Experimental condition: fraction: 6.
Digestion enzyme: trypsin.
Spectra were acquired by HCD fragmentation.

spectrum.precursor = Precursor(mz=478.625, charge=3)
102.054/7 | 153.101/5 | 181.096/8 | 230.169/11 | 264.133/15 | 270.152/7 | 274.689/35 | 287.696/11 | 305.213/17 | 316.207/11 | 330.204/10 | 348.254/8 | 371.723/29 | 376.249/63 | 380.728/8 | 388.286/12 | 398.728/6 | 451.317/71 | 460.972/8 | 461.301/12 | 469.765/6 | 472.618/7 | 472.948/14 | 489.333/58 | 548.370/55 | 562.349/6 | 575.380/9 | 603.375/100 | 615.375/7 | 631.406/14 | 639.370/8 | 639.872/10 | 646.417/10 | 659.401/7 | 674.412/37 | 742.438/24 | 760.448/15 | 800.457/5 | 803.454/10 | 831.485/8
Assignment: [TMTpro]-LAANPDPK[TMTpro]
P(correct): 0.80
Next best: [TMTpro]-LANAPDPK[TMTpro] [0.10]
Two adjacent residues could be the other way round.
Interpreted peaks (top candidate): {"y2^2": 274.689, "tag ion": 305.213, "y4-H2O^2": 371.723, "y4^2": 380.728, "y1": 451.317, "precursor-H2O^3": 472.618, "precursor-NH3^3": 472.948, "b2": 489.333, "y2": 548.370, "a4": 646.417, "b4": 674.412, "y4-H2O": 742.438, "y4": 760.448}